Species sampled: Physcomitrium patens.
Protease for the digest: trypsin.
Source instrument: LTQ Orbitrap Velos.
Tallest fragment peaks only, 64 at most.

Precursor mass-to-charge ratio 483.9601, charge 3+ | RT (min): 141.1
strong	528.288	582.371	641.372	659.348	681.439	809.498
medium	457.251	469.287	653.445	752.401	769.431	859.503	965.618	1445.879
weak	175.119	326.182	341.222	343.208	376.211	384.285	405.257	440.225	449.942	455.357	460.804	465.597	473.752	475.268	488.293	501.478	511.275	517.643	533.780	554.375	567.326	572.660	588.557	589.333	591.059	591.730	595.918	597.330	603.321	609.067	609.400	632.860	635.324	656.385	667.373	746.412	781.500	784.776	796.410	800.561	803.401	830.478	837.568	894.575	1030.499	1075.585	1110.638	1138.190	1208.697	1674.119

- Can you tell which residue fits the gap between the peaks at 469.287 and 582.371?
  Gap 113.084: leucine or isoleucine (L/I), residue mass 113.084.

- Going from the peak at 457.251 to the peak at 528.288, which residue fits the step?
  A difference of 71.037 is observed; it matches alanine (A), residue mass 71.037.

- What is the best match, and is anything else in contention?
  NRVVLVQIANPAR
How sure: secure

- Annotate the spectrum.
  - 175.12: y1
- 343.21: y3
- 457.25: y4
- 528.29: y5
- 641.37: y6
- 769.43: y7
- 469.29: b4
- 582.37: b5
- 681.44: b6
- 341.22: b6^2
- 809.50: b7
- 326.18: y3-NH3
- 440.23: y4-NH3
- 752.40: y7-NH3
- 554.38: a5
- 653.45: a6
- 781.50: a7

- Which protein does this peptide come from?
  alpha,alpha-trehalose-phosphate synthase (UDP-forming) (LOC112277164, A0A2K1IE47), residues 345 to 357 (other genes whose proteins hold it: 2).

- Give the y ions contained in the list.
  y1, y3, y4, y5, y6 and y7.